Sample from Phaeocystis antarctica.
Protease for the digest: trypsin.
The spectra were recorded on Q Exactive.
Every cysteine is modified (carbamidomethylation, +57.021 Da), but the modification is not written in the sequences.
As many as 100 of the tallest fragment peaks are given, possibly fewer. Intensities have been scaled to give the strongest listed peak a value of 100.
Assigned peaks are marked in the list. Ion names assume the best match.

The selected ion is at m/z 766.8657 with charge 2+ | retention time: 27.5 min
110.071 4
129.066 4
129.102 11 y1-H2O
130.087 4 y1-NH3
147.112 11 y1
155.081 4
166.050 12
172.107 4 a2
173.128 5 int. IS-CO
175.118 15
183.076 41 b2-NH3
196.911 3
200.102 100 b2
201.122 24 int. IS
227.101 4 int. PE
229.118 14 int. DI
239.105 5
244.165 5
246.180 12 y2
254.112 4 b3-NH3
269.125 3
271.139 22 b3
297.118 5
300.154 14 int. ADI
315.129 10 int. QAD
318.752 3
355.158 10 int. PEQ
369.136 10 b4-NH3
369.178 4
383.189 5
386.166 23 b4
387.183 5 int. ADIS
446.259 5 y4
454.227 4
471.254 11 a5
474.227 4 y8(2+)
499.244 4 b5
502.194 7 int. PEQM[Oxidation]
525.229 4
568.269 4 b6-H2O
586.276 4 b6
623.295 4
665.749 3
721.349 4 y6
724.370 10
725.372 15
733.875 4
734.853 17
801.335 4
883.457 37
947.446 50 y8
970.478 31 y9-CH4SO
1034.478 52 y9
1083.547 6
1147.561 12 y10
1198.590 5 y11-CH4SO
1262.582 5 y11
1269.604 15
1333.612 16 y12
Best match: AQADISPEQM[Oxidation]AEVK, high
Calculated mass: 1531.7188 Da | Precursor mass error: -1.3 ppm | Matched intensity: 73% | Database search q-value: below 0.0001 | Protein: Calmodulin (PANT1444_LOCUS21147, A0A7S0I5E3) | Residues: 911-924 | Species: Phaeocystis antarctica | Measured neutral mass: 1531.717 Da | Order taken from the database: A1-Q2, P7-E8, Q9-M10, A11-E12